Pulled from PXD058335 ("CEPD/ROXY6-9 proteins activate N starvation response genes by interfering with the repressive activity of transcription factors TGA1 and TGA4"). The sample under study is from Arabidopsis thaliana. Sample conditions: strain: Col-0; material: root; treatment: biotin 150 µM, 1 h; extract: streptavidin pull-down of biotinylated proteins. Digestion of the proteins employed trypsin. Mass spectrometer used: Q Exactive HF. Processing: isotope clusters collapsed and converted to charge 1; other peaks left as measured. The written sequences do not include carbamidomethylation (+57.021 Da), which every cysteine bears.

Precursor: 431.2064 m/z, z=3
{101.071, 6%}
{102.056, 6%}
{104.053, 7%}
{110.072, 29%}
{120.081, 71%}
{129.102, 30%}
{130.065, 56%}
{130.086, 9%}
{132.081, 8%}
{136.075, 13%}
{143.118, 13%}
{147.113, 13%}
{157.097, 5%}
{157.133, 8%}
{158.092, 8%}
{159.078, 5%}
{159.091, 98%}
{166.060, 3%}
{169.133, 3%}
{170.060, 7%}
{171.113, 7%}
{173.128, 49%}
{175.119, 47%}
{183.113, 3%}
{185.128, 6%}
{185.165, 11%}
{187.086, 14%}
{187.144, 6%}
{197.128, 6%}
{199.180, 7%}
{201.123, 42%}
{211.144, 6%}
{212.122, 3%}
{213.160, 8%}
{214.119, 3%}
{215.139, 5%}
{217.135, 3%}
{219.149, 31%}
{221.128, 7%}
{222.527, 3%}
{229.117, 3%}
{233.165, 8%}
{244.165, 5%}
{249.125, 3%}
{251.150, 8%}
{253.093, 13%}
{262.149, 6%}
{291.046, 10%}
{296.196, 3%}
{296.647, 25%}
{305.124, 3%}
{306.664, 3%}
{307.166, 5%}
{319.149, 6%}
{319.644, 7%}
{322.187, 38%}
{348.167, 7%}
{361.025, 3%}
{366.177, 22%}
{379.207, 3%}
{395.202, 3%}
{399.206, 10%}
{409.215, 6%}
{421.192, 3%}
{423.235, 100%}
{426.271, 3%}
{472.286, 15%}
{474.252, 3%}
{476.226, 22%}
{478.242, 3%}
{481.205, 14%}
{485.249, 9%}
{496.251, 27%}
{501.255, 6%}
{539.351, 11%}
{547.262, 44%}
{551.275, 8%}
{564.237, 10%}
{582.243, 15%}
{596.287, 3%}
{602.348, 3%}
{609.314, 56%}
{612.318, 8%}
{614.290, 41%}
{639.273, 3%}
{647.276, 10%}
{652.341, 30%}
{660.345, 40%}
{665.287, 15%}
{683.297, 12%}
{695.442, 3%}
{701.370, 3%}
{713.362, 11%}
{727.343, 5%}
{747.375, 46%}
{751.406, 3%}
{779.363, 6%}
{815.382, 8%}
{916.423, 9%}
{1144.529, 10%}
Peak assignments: 110.072: imm. H, 120.081: imm. F, 158.092: y1-NH3, 159.091: imm. W, 175.119: y1, 201.123: a2, 212.122: y3++, 221.128: TF-CO internal, 229.117: b2, 249.125: TF internal, 251.150: LH internal, 253.093: HD internal, 296.647: y4-NH3++, 322.187: y2, 348.167: b3-H2O, 366.177: b3, 423.235: y3, 481.205: b4, 564.237: b5-H2O, 609.314: y4, 665.287: b6-H2O, 683.297: b6
Peptide: DLHDTTWTFR - firm, 99%
Molecular formula: C58H82N16O18
Theoretical neutral mass: 1290.5993 Da
Error: -1.5 ppm
Bond coverage: 7 of 9
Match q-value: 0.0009
Measured neutral mass: 1290.597 Da